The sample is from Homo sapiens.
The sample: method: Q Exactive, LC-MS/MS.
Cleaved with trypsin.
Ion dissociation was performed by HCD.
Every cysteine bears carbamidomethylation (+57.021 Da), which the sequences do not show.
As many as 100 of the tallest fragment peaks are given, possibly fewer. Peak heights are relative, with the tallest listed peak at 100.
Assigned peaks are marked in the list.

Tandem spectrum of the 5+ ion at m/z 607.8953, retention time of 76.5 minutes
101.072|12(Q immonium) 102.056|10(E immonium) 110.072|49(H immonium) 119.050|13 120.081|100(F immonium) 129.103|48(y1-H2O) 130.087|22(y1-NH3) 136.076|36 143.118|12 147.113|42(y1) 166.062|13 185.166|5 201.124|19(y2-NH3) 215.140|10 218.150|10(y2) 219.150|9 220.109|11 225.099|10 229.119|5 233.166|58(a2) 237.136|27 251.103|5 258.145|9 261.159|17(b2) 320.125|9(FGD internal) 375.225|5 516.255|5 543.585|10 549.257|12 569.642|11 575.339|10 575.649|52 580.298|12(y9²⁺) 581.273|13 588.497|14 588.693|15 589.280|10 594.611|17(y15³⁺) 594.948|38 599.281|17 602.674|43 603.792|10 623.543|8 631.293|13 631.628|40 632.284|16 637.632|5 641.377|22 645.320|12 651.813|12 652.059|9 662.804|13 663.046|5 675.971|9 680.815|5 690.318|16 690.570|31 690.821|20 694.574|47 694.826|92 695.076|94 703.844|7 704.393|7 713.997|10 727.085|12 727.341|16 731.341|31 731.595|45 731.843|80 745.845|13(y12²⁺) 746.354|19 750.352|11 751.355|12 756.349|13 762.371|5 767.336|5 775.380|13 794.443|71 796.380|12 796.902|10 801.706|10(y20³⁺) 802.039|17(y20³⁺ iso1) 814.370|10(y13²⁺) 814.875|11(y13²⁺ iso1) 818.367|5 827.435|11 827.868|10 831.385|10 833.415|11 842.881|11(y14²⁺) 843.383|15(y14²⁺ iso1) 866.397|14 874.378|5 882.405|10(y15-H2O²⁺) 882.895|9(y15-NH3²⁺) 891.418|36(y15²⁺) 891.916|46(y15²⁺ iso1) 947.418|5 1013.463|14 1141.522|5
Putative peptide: IFGDLSHQLDQPGHSDEQRERENEAK - very likely
PTMs: none
Elemental formula: C126H195N41O47
Mass error: +9.0 ppm
Explained intensity: 31%
Source protein: Bridging integrator 3 (BIN3, Q9NQY0)
Measured neutral mass: 3034.440 Da
Order taken from the database: I1-F2, G3-S6, H7-Q11, S15-E17, Q18-E24